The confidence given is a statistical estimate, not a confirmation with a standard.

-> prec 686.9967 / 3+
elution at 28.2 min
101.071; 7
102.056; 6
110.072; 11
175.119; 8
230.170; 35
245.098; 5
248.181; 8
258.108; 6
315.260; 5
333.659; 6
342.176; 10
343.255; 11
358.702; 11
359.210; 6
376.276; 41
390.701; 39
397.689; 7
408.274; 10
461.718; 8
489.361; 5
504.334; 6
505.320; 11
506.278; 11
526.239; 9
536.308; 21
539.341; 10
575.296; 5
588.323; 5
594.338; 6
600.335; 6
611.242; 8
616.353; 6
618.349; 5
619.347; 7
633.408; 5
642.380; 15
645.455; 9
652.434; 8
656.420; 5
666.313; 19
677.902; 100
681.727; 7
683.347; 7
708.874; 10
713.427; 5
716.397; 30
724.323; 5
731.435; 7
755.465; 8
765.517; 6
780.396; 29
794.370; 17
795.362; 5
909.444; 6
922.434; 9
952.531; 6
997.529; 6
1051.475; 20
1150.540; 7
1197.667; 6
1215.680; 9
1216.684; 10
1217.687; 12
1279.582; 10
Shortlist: {"[TMT6plex]-EFC[Carbamidomethyl]QQEVEPM[Oxidation]C[Carbamidomethyl]K[TMT6plex]": 0.99}
PTMs: a TMT 6/10/11-plex tag on the N-terminus, carbamidomethylation on C3, oxidation on M10, carbamidomethylation on C11 and a TMT 6/10/11-plex tag on K12; Elemental formula: C81[13C]8H141N19[15N]2O28S3; Precursor mass error: +2.7 ppm; Matched intensity: 47%; Bonds covered: 11 of 11; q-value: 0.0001; Neutral mass: 2057.968 Da
Matched peaks: y1 376.276, y2 536.308, y3 683.347, y3 2+ 342.176, y4 780.396, y4 2+ 390.701, y5 909.444, b1 359.210, b2 506.278, b3 666.313, b4 794.370, b5 922.434, b6 1051.475, b7 1150.540, b8 1279.582, y3-CH4SO 619.347, y3-NH3 2+ 333.659, y4-CH4SO 716.397, y4-CH4SO 2+ 358.702, imm. Q 101.071, imm. E 102.056, tag ion 230.170

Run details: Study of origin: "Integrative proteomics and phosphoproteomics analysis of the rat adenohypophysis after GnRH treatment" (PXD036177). This sample is of Rattus norvegicus origin. Proteins were cut into peptides with trypsin. Instrument and fragmentation method: Q Exactive HF, HCD.